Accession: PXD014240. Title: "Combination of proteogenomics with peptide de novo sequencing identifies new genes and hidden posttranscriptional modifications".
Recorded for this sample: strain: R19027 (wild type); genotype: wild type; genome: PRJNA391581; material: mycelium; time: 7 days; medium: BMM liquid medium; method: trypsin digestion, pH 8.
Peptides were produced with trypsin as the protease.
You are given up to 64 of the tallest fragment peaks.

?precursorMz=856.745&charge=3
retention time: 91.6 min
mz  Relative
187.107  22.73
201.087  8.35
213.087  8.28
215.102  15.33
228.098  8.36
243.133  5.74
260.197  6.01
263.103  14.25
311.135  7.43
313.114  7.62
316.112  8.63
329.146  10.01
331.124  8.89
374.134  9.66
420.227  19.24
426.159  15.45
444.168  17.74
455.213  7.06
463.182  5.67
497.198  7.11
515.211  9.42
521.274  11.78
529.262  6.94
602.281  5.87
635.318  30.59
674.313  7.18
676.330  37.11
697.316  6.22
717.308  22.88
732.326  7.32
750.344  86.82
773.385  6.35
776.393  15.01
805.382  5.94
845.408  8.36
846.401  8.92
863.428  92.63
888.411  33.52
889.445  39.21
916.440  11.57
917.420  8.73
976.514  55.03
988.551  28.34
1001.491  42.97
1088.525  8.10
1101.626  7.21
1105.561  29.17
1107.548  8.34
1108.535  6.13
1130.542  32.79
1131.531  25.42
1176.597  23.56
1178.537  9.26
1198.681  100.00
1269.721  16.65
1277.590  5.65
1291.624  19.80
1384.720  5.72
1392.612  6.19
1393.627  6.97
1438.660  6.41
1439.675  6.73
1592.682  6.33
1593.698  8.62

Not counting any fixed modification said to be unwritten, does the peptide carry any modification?
Yes, specifically carbamidomethylation on C20.

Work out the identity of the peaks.
* 187.107 = a_2+
* 201.087 = internal AE
* 213.087 = internal PD
* 215.102 = b_2+
* 243.133 = internal IE
* 260.197 = y_2+
* 263.103 = internal DF
* 313.114 = internal DNT-H2O
* 316.112 = internal DAE
* 331.124 = internal DNT
* 420.227 = y_3+
* 455.213 = internal PDIE
* 463.182 = internal EFDA
* 521.274 = y_4+
* 529.262 = b_5+
* 602.281 = internal PDIEF
* 635.318 = y_5+
* 676.330 = b_6+
* 717.308 = internal PDIEFD
* 750.344 = y_6+
* 773.385 = b_7+
* 845.408 = y_7-H2O+
* 846.401 = y_7-NH3+
* 863.428 = y_7+
* 888.411 = b_8+
* 976.514 = y_8+
* 1001.491 = b_9+
* 1088.525 = y_9-NH3+
* 1105.561 = y_9+
* 1130.542 = b_10+
* 1176.597 = y_10+
* 1277.590 = b_11+
* 1291.624 = y_11+
* 1392.612 = b_12+
* 1393.627 = b_12+ isotope

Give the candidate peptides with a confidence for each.
DVAKDFPDIEFDAELLDNTC(cam)LK
Confidence in the match: near certain, 99%

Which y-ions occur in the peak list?
y2, y3, y4, y5, y6, y7, y8, y9, y10 and y11.